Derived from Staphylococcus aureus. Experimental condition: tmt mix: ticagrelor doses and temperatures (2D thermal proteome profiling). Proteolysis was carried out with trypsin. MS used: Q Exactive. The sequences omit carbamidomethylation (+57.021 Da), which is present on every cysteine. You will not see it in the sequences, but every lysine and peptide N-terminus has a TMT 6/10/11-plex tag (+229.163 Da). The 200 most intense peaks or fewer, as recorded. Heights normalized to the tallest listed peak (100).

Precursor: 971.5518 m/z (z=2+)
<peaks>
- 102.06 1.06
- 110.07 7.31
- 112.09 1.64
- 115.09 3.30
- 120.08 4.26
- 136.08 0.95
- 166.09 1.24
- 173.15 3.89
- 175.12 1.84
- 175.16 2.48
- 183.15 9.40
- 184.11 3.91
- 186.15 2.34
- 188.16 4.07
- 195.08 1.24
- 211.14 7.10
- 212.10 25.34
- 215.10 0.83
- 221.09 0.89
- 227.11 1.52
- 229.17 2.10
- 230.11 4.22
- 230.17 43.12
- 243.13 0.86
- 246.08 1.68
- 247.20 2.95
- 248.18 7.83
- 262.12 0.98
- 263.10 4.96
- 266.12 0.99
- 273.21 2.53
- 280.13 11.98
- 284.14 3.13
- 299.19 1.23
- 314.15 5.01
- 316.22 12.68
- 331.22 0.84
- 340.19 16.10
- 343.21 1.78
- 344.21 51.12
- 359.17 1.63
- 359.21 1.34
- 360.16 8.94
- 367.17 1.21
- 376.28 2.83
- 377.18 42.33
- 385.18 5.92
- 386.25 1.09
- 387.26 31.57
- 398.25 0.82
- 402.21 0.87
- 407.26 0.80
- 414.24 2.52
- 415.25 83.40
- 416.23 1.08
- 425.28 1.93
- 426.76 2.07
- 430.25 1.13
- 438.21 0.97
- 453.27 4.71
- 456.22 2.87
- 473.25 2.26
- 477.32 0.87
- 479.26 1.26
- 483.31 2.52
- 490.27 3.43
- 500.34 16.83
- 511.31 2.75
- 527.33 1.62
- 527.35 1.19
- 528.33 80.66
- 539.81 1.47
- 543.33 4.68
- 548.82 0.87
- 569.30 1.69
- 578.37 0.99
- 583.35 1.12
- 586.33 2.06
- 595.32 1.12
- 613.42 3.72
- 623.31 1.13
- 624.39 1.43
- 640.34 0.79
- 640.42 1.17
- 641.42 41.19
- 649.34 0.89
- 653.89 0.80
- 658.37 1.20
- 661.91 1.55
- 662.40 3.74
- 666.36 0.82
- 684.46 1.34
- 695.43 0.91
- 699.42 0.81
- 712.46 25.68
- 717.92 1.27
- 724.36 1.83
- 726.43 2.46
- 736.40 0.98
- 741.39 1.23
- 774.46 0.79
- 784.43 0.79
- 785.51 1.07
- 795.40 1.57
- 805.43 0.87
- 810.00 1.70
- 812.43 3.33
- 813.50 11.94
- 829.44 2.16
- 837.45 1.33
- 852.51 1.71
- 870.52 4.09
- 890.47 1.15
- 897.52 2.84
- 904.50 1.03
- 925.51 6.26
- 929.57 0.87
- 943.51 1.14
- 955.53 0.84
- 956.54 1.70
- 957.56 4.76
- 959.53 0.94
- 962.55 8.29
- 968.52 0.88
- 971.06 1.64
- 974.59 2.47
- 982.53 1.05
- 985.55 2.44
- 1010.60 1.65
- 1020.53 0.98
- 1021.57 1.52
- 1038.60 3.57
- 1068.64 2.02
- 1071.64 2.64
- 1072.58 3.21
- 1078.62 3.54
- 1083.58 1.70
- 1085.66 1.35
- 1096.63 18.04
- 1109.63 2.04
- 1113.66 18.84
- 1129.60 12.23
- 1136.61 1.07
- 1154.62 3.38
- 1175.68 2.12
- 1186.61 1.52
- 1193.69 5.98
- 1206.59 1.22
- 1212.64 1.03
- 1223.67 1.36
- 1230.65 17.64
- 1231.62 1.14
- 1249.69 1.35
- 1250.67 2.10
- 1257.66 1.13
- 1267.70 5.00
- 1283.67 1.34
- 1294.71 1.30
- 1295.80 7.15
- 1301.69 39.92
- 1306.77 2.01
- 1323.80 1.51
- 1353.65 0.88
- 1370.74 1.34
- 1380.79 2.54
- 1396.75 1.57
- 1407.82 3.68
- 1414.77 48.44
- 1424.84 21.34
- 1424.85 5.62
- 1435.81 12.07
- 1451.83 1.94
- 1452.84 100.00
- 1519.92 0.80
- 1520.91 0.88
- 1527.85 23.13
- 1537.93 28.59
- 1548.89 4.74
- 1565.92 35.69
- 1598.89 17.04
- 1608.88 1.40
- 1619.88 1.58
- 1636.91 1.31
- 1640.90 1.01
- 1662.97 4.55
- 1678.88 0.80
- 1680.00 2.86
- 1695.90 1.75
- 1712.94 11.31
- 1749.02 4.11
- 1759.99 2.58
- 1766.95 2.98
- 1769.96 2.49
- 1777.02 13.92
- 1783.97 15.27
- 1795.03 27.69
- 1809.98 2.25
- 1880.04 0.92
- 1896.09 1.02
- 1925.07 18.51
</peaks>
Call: NAIIATGSRPIEIPNF
P(correct): 0.99
Theoretical neutral mass: 1941.0887 Da
Precursor error: +0.2 ppm
Intensity explained: 77%
Bonds covered: 14 of 15
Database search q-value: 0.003
Precursor neutral mass: 1941.089 Da
Fragment ions: 1452.84 b12 | 415.25 b2 | 528.33 b3 | 344.21 b1 | 1414.77 y13 | 230.17 cleaved tag | 377.18 y3 | 641.42 b4 | 1301.69 y12 | 1565.92 b13 | 387.26 a2 | 1537.93 a13 | 712.46 b5 | 212.10 int PN | 1527.85 y14 | 1424.84 a12 | 1113.66 b9 | 1096.63 b9-NH3 | 1230.65 y11 | 1598.89 y15 | 500.34 a3 | 340.19 int PIE | 1777.02 b15 | 316.22 a1 | 1129.60 y10 | 1435.81 b12-NH3 | 280.13 y2 | 813.50 b6 | 183.15 int PI-CO | 360.16 y3-NH3 | 962.55 precursor-H2O++ | 1295.80 a11 | 211.14 int PI | 1193.69 b10-NH3 | 263.10 y2-NH3 | 957.56 b8 | 1548.89 b13-NH3 | 453.27 int PIEI | 1662.97 b14 | 120.08 imm(F) | 230.11 int ATG | 1749.02 a15 | 870.52 b7 | 184.11 int PN-CO | 662.40 b11++ | 613.42 a4 | 490.27 y4 | 812.43 y7-NH3 | 1072.58 y9 | 511.31 b3-NH3 | 1759.99 b15-NH3 | 985.55 y8 | 829.44 y7 | 1306.77 b11-NH3 | 852.51 b7-H2O | 112.09 imm(R-NH3) | 359.17 y3-H2O | 1396.75 y13-H2O | 1323.80 b11 | 624.39 b4-NH3 | 1085.66 a9 | 684.46 a5 | 1283.67 y12-H2O | 717.92 b12-H2O++ | 166.09 y1 | 785.51 a6 | 102.06 imm(E) | 1212.64 y11-H2O | 262.12 y2-H2O | 695.43 b5-NH3 | 968.52 y8-NH3 | 402.21 int TGSR | 929.57 a8 | 548.82 b9-NH3++ | 243.13 int IE | 653.89 b11-NH3++ | 774.46 b13-H2O++